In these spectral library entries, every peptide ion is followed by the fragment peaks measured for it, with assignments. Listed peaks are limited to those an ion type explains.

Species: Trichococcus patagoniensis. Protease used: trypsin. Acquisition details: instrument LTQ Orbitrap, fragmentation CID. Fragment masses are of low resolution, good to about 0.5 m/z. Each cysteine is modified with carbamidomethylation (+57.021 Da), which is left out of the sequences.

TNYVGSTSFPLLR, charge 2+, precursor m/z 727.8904
1167.5=0.10 b11
1076.4=0.37 y10
977.5=0.67 y9
833.5=1.00 y7
810.3=0.21 b8
705.3=0.44 b7-H2O
645.4=0.80 y5
620.4=0.53 y11++
498.5=0.54 y4
461.0=0.46 y8++ or b4-NH3
379.0=0.42 b3
216.1=0.10 b2
Confidence: near certain, 99%

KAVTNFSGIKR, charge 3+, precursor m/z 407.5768
707.4=0.03 y6
661.4=0.05 b6
560.3=0.30 y5
546.6=1.00 y10++
514.1=0.05 b5
511.4=0.40 y9++
461.9=0.20 y8++
401.6=0.12 prec-H2O+++
354.4=0.10 y6++
175.2=0.13 y1
120.2=0.05 imm. F
Confidence: near certain, 99%

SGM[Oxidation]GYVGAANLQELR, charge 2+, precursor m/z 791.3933
1407.5=0.09 b14
1147.5=0.03 b12-H2O
1070.5=0.58 y10
1037.1=0.11 b11
972.6=0.05 y9 13C
971.4=1.00 y9
914.5=0.20 y8
843.4=0.34 y7
810.1=0.15 b9
782.4=0.17 prec-H2O++
772.4=0.23 y6
739.4=0.11 b8
721.3=0.18 b8-H2O
719.3=0.15 y13++
658.3=0.07 y5
611.0=0.54 b6
593.1=0.28 b6-H2O
583.1=0.11 a6
512.0=0.22 b5
493.9=0.11 b5-H2O
484.0=0.07 a5
417.3=0.11 y3
288.2=0.07 y2
Confidence: near certain, 99%

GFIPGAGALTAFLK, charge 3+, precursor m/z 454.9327
692.3=0.16 y6
671.2=0.35 b8
579.6=0.87 y12++
570.8=0.44 y12-H2O++
523.2=1.00 y11++
514.2=0.60 y11-H2O++
478.2=0.22 y4
392.6=0.23 b9++
204.8=0.20 b2
Confidence: near certain, 99%

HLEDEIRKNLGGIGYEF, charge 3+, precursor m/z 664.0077
927.1=0.39 y16++
912.8=0.48 b16++
870.4=0.34 y15++
848.4=0.38 b15++
767.1=0.19 b14++
748.6=0.30 y13++
738.6=0.31 b13++
683.9=0.57 y12++
682.1=0.11 b12++
625.3=0.06 b5 13C
624.4=0.21 b5
609.1=1.00 b16+++
549.2=0.08 y10++
495.2=0.10 b4
277.1=0.08 y2-H2O
251.3=0.09 b2
Confidence: near certain, 99%